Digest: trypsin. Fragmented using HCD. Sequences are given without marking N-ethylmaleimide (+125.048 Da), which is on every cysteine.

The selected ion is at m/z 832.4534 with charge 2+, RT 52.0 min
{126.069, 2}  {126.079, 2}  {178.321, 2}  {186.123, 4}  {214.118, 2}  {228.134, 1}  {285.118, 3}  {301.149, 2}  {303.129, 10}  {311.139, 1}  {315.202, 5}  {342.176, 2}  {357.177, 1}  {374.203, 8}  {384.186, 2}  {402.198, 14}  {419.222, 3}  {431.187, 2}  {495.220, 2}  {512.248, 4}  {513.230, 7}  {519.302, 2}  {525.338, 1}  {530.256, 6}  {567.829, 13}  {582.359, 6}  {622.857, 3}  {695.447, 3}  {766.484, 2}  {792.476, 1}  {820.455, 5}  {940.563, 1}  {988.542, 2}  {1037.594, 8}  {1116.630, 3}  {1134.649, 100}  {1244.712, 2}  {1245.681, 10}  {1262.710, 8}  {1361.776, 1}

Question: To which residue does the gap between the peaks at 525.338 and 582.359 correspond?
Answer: A difference of 57.021 is observed; it matches glycine (G), residue mass 57.021.

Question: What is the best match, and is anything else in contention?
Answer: TSNVQPPSSALGPLPAK
Estimated confidence: firm, 99%

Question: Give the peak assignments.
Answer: y12+ = 1134.65, b4+ = 402.20, y12++ = 567.83, b3+ = 303.13, y13-NH3+ = 1245.68, a4+ = 374.20, y11+ = 1037.59, y13+ = 1262.71, b5-NH3+ = 513.23, b5+ = 530.26, y6+ = 582.36, y3+ = 315.20, internal NV-CO = 186.12, b5-H2O+ = 512.25, y12-H2O+ = 1116.63, y13-H2O++ = 622.86, y7+ = 695.45, b3-H2O+ = 285.12, internal NV = 214.12, internal NVQ = 342.18, y11++ = 519.30, y8+ = 766.48, b4-H2O+ = 384.19, internal SNV = 301.15, y5+ = 525.34, y14+ = 1361.78, internal VQ = 228.13

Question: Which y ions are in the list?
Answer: y3, y5, y6, y7, y8, y11, y12, y13 and y14.

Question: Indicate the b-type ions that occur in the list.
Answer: b3, b4 and b5.

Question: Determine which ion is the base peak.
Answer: You are looking at y12+ at m/z 1134.649, which corresponds to the last 12 residues (PPSSALGPLPAK), charge 1+.